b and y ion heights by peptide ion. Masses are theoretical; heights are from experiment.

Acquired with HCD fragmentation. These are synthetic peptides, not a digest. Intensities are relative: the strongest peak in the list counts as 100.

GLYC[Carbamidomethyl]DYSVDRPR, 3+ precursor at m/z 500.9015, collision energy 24
> [171.113 8] (b2)
> [334.176 2] (b3)
> [428.273 3] (y3)
> [446.735 9] (y7 2+)
> [504.249 18] (y8 2+)
> [584.264 53] (y9 2+)
> [665.796 100] (y10 2+)

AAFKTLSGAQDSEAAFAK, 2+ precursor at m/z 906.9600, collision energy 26
> [218.150 18] (y2)
> [365.218 36] (y3)
> [418.245 27] (b4)
> [507.293 9] (y5)
> [519.293 45] (b5)
> [632.377 45] (b6)
> [719.409 36] (b7)
> [723.367 36] (y7)
> [762.389 45] (y15 2+)
> [835.923 55] (y16 2+)
> [966.453 18] (y9)
> [1037.490 27] (y10)
> [1094.511 73] (y11)
> [1181.543 100] (y12)
> [1294.627 45] (y13)
> [1395.675 64] (y14)

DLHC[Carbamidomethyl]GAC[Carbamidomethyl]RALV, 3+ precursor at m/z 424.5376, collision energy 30
> [118.086 34] (y1)
> [229.118 3] (b2)
> [231.170 5] (y2)
> [292.118 2] (b5 2+)
> [327.637 2] (b6 2+)
> [366.177 18] (b3)
> [458.309 8] (y4)
> [485.703 61] (b8 2+)
> [521.221 100] (b9 2+)
> [526.208 5] (b4)
> [577.763 27] (b10 2+)
> [583.229 10] (b5)
> [618.339 39] (y5)
> [654.266 4] (b6)
> [689.376 3] (y6)
> [746.398 3] (y7)
> [814.297 2] (b7)
> [906.428 4] (y8)
> [1041.435 3] (b9)

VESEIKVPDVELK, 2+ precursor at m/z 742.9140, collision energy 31
> [147.113 31] (y1)
> [229.118 42] (b2)
> [260.197 53] (y2)
> [316.150 13] (b3)
> [389.239 10] (y3)
> [445.193 36] (b4)
> [464.279 3] (y8 2+)
> [488.308 35] (y4)
> [499.264 3] (b9 2+)
> [520.821 7] (y9 2+)
> [548.798 1] (b10 2+)
> [558.277 19] (b5)
> [585.342 5] (y10 2+)
> [603.335 2] (y5)
> [613.319 4] (b11 2+)
> [628.858 66] (y11 2+)
> [686.372 12] (b6)
> [693.380 23] (y12 2+)
> [700.388 100] (y6)
> [785.440 58] (b7)
> [799.456 51] (y7)
> [927.551 60] (y8)
> [997.520 21] (b9)
> [1040.635 22] (y9)
> [1096.589 6] (b10)
> [1169.678 5] (y10)
> [1225.631 19] (b11)
> [1256.710 17] (y11)
> [1338.715 7] (b12)

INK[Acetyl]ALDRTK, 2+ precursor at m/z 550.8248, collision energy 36
> [147.113 7] (y1)
> [228.134 16] (b2)
> [248.160 3] (y2)
> [398.240 28] (b3)
> [404.262 29] (y3)
> [437.261 21] (y7 2+)
> [469.277 5] (b4)
> [494.283 28] (y8 2+)
> [519.289 22] (y4)
> [632.373 53] (y5)
> [703.410 100] (y6)
> [853.489 1] (b7)
> [873.515 54] (y7)
> [954.537 2] (b8)
> [987.558 32] (y8)

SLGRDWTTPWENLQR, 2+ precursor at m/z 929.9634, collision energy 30
> [175.119 100] (y1)
> [529.273 75] (b5)
> [530.305 50] (y4)
> [917.448 50] (b8)
> [942.479 100] (y7)
> [1043.527 50] (y8)
> [1144.575 50] (y9)
> [1329.622 50] (b11)
> [1330.654 75] (y10)
> [1445.681 25] (y11)